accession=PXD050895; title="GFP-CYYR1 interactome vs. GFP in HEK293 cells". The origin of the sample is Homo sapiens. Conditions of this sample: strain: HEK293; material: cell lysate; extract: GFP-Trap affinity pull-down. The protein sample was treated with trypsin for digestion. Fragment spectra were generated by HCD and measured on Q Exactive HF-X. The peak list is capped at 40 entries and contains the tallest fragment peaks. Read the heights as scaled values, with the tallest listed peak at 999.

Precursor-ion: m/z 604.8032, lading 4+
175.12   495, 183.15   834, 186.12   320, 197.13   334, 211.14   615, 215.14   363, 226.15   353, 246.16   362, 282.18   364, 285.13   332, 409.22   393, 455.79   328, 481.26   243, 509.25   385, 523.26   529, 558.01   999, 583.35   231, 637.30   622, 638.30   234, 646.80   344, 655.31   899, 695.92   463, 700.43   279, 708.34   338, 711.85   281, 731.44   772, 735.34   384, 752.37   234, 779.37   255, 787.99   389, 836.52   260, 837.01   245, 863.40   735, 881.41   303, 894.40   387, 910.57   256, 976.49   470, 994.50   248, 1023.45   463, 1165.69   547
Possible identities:
1) QLFHPEQ(deam)LITGKEDAANNYAR - possible
2) Q(deam)LFHPEQLITGKEDAANNYAR - unlikely
Marked peaks (top candidate):
* 175.12 = y1
* 186.12 = GK internal
* 197.13 = IT-H2O internal
* 215.14 = IT internal
* 246.16 = y2
* 285.13 = FH internal
* 409.22 = y3
* 509.25 = b4-NH3
* 523.26 = y4
* 637.30 = y5
* 646.80 = y12-NH3++
* 655.31 = y12++
* 708.34 = y6
* 711.85 = y13++
* 735.34 = b6-NH3
* 752.37 = b6
* 779.37 = y7
* 863.40 = b7-H2O
* 881.41 = b7
* 894.40 = y8
* 976.49 = b8-H2O
* 994.50 = b8
* 1023.45 = y9